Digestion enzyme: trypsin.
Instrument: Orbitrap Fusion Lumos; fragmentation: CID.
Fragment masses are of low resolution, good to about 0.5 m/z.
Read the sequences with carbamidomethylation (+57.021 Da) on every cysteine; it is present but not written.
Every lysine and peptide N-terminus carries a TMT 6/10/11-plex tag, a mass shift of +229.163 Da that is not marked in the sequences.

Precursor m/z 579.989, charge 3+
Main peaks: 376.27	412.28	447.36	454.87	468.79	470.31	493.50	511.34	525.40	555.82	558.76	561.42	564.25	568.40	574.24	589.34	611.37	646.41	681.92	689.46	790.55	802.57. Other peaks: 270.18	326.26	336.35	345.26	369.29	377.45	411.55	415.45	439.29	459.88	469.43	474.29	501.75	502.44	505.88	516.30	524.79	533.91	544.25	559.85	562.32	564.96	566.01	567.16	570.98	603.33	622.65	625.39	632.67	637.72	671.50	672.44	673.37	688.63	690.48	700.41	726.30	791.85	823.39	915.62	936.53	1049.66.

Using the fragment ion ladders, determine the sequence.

The precursor ion (m/z 579.989, charge 3+) has a neutral mass of 1736.945 Da.

y ions read from the C-terminal end; the starting point is water plus a proton (19.018):
y1 376.27: +357.25 = K(+229.16)
y2 447.36: +71.09 = A
y3 561.42: +114.06 = N
y4 689.46: +128.04 = Q
y5 802.57: +113.11 = L/I
y6 915.62: +113.05 = L/I
The last y ion falls 822.33 short of MH+, which corresponds to an unresolved gap

Reading from the N-terminal end, the b series starts at a proton (1.007):
b2 474.29: +473.28 = a gap that may be D + E, or F + P, or L/I + M, or M(+15.99) + P, after taking off the terminal +229.16 (this step gives no order)
b3 611.37: +137.08 = H
b5 823.39: +212.02 = a gap that may be D + P, or L/I + V (this step gives no order)
b6 936.53: +113.14 = L/I
b7 1049.66: +113.13 = L/I

That gives {473.28}H{212.02}LLQNAK; these steps do not settle the rest. Each L may be isoleucine.

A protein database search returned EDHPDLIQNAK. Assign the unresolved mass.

- [TMT6plex]-ED: calculated 473.232, observed 473.28
- PD: calculated 212.080, observed 212.02
Its calculated mass is 1736.946 Da, and the precursor gives 1736.945.

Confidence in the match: almost certain
Matched peaks: 376.27: y1, 447.36: y2, 561.42: y3, 689.46: y4, 345.26: y4^2, 802.57: y5, 915.62: y6, 564.25: y8^2, 474.29: b2, 611.37: b3, 823.39: b5, 412.28: b5^2, 936.53: b6, 468.79: b6^2, 1049.66: b7, 525.40: b7^2, 589.34: b8^2, 646.41: b9^2, 681.92: b10^2, 671.50: y4-H2O, 672.44: y4-NH3, 574.24: precursor-H2O^3, 377.45: y1 iso1, 562.32: y3 iso1, 673.37: y4-NH3 iso1